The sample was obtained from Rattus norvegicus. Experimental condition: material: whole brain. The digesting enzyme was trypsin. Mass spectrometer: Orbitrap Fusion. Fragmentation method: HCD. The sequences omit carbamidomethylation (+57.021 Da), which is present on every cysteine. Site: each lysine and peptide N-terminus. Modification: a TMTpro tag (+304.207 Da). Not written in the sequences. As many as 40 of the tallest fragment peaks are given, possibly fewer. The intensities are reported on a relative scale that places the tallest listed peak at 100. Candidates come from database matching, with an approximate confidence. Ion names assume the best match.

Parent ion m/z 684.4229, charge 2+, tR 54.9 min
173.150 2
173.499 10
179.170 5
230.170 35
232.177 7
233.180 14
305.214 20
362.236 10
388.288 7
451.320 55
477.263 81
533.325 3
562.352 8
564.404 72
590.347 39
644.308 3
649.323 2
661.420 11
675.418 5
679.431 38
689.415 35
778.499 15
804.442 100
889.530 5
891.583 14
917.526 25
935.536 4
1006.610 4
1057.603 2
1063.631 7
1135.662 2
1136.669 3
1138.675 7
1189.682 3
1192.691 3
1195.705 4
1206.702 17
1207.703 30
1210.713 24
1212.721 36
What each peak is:
451.320  y1
564.404  y2
679.431  y3
778.499  y4
891.583  y5
1006.610  y6
362.236  b1
477.263  b2
590.347  b3
689.415  b4
804.442  b5
917.526  b6
661.420  y3-18
562.352  a3
889.530  a6
675.418  precursor-18^2
305.214  intact tag
Peptide call: GDIVDIK
ID confidence: 99%
Modifications: only the fixed ones; Monoisotopic mass: 1366.8317 Da; Precursor mass error: -0.3 ppm; Explained intensity: 70%; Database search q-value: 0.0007; Neutral mass: 1366.831 Da; Order taken from the database: none